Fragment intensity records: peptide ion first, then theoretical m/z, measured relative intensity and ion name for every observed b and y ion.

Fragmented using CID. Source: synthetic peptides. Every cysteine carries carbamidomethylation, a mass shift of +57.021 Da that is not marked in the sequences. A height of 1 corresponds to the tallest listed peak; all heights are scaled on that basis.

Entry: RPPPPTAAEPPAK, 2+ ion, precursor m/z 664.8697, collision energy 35
254.161 0.02 (b2), 315.203 0.06 (y3), 394.724 0.10 (b8^2), 412.255 0.59 (y4), 459.246 0.02 (b9^2), 489.766 0.01 (y10^2), 507.772 0.03 (b10^2), 538.293 0.02 (y11^2), 556.298 0.02 (b11^2), 586.819 0.06 (y12^2),
591.817 0.02 (b12^2), 646.367 0.03 (b6), 717.404 0.02 (b7), 788.441 0.06 (b8), 917.484 1.00 (b9), 978.525 0.06 (y10), 1014.537 0.04 (b10), 1075.578 0.03 (y11), 1172.631 0.12 (y12), 1182.627 0.04 (b12)

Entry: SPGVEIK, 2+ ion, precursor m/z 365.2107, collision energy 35
147.113 0.05 (y1), 185.092 0.21 (b2), 242.114 0.08 (b3), 244.658 0.01 (y4^2), 260.197 0.36 (y2), 273.168 0.02 (y5^2), 321.695 1.00 (y6^2), 341.182 0.09 (b4), 389.239 0.09 (y3), 470.225 0.24 (b5),
488.308 0.09 (y4), 545.329 0.72 (y5), 583.309 0.06 (b6), 642.382 0.05 (y6)

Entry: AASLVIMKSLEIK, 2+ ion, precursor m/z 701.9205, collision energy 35
230.114 0.04 (b3), 260.197 0.22 (y2), 343.198 0.08 (b4), 359.229 0.04 (y6^2), 389.239 0.04 (y3), 424.749 0.10 (y7^2), 442.266 0.17 (b5), 481.291 0.05 (y8^2), 502.324 0.11 (y4), 530.825 0.16 (y9^2),
555.350 0.16 (b6), 572.326 0.08 (b11^2), 587.367 0.18 (y10^2), 589.356 0.46 (y5), 628.868 0.05 (b12^2), 630.883 0.37 (y11^2), 666.402 0.10 (y12^2), 686.391 0.13 (b7), 717.451 0.26 (y6), 814.486 0.06 (b8),
848.491 0.59 (y7), 901.518 0.07 (b9), 961.575 1.00 (y8), 1014.602 0.05 (b10), 1060.643 0.38 (y9), 1143.644 0.47 (b11), 1173.728 0.03 (y10), 1256.728 0.18 (b12), 1260.760 0.03 (y11)

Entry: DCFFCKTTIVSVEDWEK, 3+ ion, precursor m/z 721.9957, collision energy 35
231.621 0.02 (y3^2), 276.065 0.06 (b2), 289.134 0.03 (y4^2), 353.656 0.02 (y5^2), 403.190 0.04 (y6^2), 423.133 0.05 (b3), 429.667 0.03 (b6^2), 446.706 0.04 (y7^2), 462.235 0.09 (y3), 480.191 0.04 (b7^2),
496.240 0.18 (y8^2), 530.715 0.07 (b8^2), 552.782 0.13 (y9^2), 570.202 0.08 (b4), 577.262 0.28 (y4), 587.257 1.00 (b9^2), 603.306 0.05 (y10^2), 636.791 0.71 (b10^2), 653.830 0.11 (y11^2), 680.307 0.46 (b11^2),
706.304 0.78 (y5), 729.841 0.04 (b12^2), 730.232 0.08 (b5), 794.363 0.21 (b13^2), 797.893 0.03 (y13^2), 805.373 0.48 (y6), 851.876 0.05 (b14^2), 858.327 0.07 (b6), 871.427 0.09 (y14^2), 892.405 0.96 (y7),
944.961 0.10 (y15^2), 959.375 0.08 (b7), 991.473 0.44 (y8), 1009.437 0.26 (b16^2), 1024.976 0.01 (y16^2), 1060.423 0.13 (b8), 1104.557 0.09 (y9), 1173.507 0.17 (b9), 1205.605 0.02 (y10), 1272.575 0.06 (b10)

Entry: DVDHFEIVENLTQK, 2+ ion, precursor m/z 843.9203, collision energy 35
275.171 0.08 (y2), 376.219 0.18 (y3), 467.188 0.22 (b4), 478.230 0.08 (b8^2), 489.303 0.08 (y4), 599.772 0.02 (b10^2), 603.346 0.32 (y5), 614.257 0.35 (b5), 656.314 0.08 (b11^2), 679.359 0.67 (y11^2),
706.838 0.05 (b12^2), 732.389 0.43 (y6), 736.873 0.38 (y12^2), 743.299 0.48 (b6), 770.868 0.05 (b13^2), 786.407 1.00 (y13^2), 831.457 0.43 (y7), 856.384 0.40 (b7), 944.541 0.48 (y8), 955.452 0.40 (b8),
1073.584 0.75 (y9), 1084.495 0.27 (b9), 1198.537 0.15 (b10), 1220.652 0.60 (y10), 1311.622 0.20 (b11), 1357.711 0.02 (y11), 1412.669 0.08 (b12), 1540.728 0.08 (b13)

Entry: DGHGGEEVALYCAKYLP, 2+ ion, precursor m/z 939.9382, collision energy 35
682.243 0.02 (b7), 744.333 0.02 (b14^2), 751.381 0.03 (y6), 781.311 0.07 (b8), 825.865 0.18 (b15^2), 852.348 0.06 (b9), 853.914 0.04 (y15^2), 882.406 1.00 (b16^2), 914.444 0.02 (y7), 965.432 0.11 (b10),
1027.528 0.02 (y8), 1098.565 0.02 (y9), 1128.496 0.14 (b11), 1288.526 0.03 (b12), 1359.563 0.04 (b13), 1487.658 0.01 (b14)

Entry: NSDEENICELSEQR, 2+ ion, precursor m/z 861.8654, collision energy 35
303.178 0.11 (y2), 317.109 0.02 (b3), 432.220 0.13 (y3), 446.152 0.04 (b4), 519.252 0.62 (y4), 575.194 0.08 (b5), 632.336 0.26 (y5), 689.237 0.06 (b6), 703.814 0.02 (y11^2), 761.379 0.30 (y6),
802.321 0.35 (b7), 804.844 0.05 (y13^2), 921.409 1.00 (y7), 962.352 0.05 (b8), 1034.494 0.19 (y8), 1091.395 0.09 (b9), 1148.536 0.25 (y9), 1204.479 0.30 (b10), 1277.579 0.14 (y10), 1291.511 0.09 (b11),
1406.622 0.06 (y11), 1420.553 0.04 (b12), 1521.649 0.02 (y12), 1548.612 0.06 (b13)

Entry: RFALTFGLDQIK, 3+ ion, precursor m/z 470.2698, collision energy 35
147.113 0.08 (y1), 244.653 0.15 (b4^2), 260.197 0.09 (y2), 295.176 0.13 (b5^2), 308.687 0.20 (y5^2), 337.198 0.42 (y6^2), 368.711 0.14 (b6^2), 375.214 0.05 (b3), 388.255 0.32 (y3), 397.221 0.41 (b7^2),
410.732 1.00 (y7^2), 453.763 0.62 (b8^2), 461.256 0.51 (y8^2), 488.298 0.20 (b4), 503.282 0.82 (y4), 511.277 0.08 (b9^2), 553.316 0.02 (y10^2), 575.306 0.26 (b10^2), 589.346 0.62 (b5), 616.366 0.39 (y5),
626.850 0.02 (y11^2), 631.848 0.82 (b11^2), 673.388 0.94 (y6), 736.414 0.26 (b6), 793.436 0.27 (b7), 820.456 0.15 (y7)

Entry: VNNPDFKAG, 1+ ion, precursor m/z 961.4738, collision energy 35
328.162 0.01 (b3), 422.240 0.15 (y4), 425.214 0.02 (b4), 540.241 0.09 (b5), 634.320 0.37 (y6), 687.310 0.40 (b6), 748.362 0.18 (y7), 815.405 0.26 (b7), 862.405 0.04 (y8), 886.442 1.00 (b8)

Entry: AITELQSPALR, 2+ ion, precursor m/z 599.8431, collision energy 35
175.119 0.03 (y1), 185.128 0.04 (b2), 286.176 0.06 (b3), 288.203 0.02 (y2), 359.240 0.02 (y3), 392.737 0.01 (y7^2), 415.219 0.16 (b4), 456.293 0.62 (y4), 457.259 0.07 (y8^2), 507.783 0.81 (y9^2),
528.303 0.50 (b5), 543.325 1.00 (y5), 564.325 0.01 (y10^2), 656.361 0.51 (b6), 671.383 0.84 (y6), 743.393 0.39 (b7), 784.468 0.30 (y7), 840.446 0.02 (b8), 911.483 0.02 (b9), 913.510 0.15 (y8),
1014.558 0.22 (y9), 1024.567 0.19 (b10)